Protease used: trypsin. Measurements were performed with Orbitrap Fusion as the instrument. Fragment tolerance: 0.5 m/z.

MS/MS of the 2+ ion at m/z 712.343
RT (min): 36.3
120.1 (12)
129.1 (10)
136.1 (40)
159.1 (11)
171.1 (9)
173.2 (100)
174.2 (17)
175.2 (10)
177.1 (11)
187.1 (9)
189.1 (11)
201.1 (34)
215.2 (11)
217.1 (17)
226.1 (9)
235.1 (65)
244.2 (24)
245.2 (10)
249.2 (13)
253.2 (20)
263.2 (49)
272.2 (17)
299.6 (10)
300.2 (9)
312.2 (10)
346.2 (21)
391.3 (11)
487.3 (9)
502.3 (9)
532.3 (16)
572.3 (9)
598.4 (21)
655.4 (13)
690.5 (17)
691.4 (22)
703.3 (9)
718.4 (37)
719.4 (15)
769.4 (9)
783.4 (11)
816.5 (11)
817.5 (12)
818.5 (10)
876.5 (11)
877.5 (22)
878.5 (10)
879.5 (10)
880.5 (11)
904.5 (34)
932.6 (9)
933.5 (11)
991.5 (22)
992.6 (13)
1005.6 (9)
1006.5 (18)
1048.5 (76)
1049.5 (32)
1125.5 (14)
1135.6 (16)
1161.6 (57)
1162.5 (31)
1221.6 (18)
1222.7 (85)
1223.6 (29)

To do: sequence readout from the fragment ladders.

Precursor record: m/z 712.343 | charge 2+ | neutral mass 1422.671 Da.

y ladder (C-terminus first), start = water + proton (19.018):
y1 175.2: +156.2 = R
y3 346.2: +171.0 = a gap, perhaps G + N
y4 532.3: +186.1 = W
y(n) 718.4: +186.1 = a gap, perhaps W, or A + D, or E + G, or S + V
y(n) 904.5: +186.1 = W
y(n) 991.5: +87.0 = S
y(n) 1048.5: +57.0 = G
y(n) 1161.6: +113.1 = L/I
Gap between the last y ion and the whole peptide (MH+): 262.1 = a gap, perhaps D + F, or D + M(+15.99), or M + M, or V + Y

For the b series, read from the N-terminus and start from a proton (1.007):
b2 263.2: +262.2 = a gap, perhaps D + F, or D + M(+15.99), or M + M, or V + Y
b(n) 1135.6: +872.4 = a gap (residues unknown)
Going from the last b ion to the whole peptide (MH+ minus water): 270.1 = a gap, perhaps N + R

Across the two ladders, b 1135.6 to the complement of y 346.2: 57.1 = G
Across the two ladders, b 1135.6 to the complement of y 175.2: 113.9 = N

From these steps alone: <gap 262.2>LGSW<gap 186.1>WGNR. Each L may be isoleucine.

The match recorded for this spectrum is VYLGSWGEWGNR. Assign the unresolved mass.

VY weighs 262.132, for the gap of 262.2.
GE weighs 186.064, for the gap of 186.1.
Its calculated mass is 1422.668 Da, and the precursor gives 1422.671.

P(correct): 99%
Peak identities:
136.1,Y immonium
159.1,W immonium
175.2,y1
235.1,a2
263.2,b2
272.2,y2-17
346.2,y3
502.3,b5-18
532.3,y4
703.3,precursor-18^2
718.4,y6
719.4,y6 13C
904.5,y7
991.5,y8
992.6,y8 13C
1048.5,y9
1049.5,y9 13C
1135.6,b10
1161.6,y10
1162.5,y10 13C